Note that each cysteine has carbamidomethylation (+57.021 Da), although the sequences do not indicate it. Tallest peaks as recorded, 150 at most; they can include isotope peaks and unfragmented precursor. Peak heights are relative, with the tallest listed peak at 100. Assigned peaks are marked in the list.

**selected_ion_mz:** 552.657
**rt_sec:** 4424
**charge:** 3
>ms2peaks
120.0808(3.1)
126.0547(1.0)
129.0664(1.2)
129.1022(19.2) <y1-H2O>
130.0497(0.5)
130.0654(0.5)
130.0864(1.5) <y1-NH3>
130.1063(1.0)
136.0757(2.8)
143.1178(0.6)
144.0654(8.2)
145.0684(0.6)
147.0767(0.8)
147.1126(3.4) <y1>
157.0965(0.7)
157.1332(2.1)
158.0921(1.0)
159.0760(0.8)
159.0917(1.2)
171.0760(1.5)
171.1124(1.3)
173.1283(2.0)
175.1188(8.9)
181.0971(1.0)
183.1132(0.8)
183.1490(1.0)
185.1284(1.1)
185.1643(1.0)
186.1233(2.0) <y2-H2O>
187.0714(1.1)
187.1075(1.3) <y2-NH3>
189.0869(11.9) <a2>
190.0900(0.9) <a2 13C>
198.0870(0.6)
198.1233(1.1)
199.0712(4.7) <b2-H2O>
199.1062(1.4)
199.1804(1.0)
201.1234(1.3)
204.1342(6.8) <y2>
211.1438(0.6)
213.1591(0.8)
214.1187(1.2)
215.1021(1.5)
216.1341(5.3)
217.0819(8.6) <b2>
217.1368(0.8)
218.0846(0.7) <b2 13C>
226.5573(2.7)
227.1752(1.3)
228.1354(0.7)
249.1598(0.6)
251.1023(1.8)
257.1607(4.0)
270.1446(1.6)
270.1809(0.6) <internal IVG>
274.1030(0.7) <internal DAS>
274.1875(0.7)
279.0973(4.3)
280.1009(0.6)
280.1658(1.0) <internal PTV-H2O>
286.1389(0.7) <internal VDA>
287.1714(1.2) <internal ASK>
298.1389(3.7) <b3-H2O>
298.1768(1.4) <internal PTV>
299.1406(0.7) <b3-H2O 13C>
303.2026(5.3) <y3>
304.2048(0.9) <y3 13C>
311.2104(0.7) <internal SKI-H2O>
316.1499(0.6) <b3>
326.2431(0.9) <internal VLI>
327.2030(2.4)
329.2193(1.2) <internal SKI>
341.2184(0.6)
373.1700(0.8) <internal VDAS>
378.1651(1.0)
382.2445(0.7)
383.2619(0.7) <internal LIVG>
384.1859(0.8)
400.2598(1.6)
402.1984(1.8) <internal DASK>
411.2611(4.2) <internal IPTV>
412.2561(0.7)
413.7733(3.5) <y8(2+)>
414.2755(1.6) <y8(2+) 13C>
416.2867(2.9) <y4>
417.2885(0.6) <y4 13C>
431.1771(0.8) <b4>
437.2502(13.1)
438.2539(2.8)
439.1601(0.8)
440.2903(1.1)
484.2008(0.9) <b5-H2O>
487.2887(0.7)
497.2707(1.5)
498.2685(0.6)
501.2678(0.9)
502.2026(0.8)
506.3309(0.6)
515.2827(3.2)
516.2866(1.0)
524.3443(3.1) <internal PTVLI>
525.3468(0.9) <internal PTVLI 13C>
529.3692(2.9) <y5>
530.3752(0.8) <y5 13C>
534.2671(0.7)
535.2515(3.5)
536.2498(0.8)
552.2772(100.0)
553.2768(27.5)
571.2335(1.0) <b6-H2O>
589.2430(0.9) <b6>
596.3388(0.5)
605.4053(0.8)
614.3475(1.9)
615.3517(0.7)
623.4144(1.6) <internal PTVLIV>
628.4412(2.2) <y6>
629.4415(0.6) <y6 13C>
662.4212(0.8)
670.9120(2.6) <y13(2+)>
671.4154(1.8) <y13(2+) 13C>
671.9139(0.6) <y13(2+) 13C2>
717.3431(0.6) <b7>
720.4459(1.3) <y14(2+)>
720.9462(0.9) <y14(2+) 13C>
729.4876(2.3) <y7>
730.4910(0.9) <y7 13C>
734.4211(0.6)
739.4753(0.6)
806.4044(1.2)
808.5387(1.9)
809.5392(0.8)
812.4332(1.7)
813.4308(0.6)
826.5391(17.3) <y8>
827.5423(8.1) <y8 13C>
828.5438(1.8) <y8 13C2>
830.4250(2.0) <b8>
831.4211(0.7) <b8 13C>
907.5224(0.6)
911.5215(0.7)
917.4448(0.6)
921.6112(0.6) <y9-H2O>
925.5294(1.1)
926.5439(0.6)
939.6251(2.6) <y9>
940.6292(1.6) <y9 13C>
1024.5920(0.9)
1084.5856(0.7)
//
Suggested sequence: DTVDASKIPTVLIVGK - confident, 99%
Modifications: none
Calculated mass: 1654.9505 Da
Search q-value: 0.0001
Protein match: GTPase Der (der, H9UEJ0)
Protein positions: 27-42
Species: Fervidobacterium pennivorans
Precursor neutral mass: 1654.949 Da

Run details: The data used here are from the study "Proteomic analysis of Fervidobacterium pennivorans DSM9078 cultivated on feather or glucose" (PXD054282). The sample under study is from Fervidobacterium pennivorans DSM 9078. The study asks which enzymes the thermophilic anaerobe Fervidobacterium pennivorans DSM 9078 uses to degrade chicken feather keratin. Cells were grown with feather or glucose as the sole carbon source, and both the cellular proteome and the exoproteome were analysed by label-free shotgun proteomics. Experimental condition: strain: DSM 9078; genome: CP003260. The proteins had been digested by trypsin. Note that the instrument was Orbitrap Exploris 480.